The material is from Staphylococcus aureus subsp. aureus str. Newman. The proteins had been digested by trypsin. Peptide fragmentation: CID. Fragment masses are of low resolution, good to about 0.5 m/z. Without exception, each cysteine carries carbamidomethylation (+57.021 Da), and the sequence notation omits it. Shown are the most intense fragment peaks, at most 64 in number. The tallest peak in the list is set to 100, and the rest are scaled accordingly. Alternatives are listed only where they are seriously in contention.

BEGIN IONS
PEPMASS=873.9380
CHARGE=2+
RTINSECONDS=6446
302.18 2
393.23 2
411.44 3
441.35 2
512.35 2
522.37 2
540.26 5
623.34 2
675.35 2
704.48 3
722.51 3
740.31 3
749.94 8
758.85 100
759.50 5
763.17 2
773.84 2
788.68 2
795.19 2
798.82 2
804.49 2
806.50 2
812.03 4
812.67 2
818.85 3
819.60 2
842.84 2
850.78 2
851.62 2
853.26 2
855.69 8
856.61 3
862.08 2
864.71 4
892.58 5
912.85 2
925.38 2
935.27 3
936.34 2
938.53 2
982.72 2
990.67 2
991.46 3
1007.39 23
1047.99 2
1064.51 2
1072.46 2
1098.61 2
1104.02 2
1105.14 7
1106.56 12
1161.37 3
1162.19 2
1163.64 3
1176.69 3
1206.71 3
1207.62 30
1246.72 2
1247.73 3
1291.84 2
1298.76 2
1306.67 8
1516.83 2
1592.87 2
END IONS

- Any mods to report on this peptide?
  Yes, list a heavy SILAC label on K15.

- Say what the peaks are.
  302.18: y2, 892.58: y7, 1007.39: y8, 1106.56: y9, 1207.62: y10, 1306.67: y11, 758.85: y13^2+, 540.26: b5, 740.31: b7, 855.69: b8, 1098.61: b10, 722.51: b7-18, 856.61: b8 13C

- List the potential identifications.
  TEPLVTVDNEEAFFK(+8)
Certainty: high

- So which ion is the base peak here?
  The ion y13^2+ gives the peak at m/z 758.85; it corresponds to the last 13 residues (PLVTVDNEEAFFK), charge 2+.

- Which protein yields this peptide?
  Ribosomal RNA small subunit methyltransferase A (rsmA, A6QEE6), residues 214 to 228.

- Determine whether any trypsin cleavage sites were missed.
  No.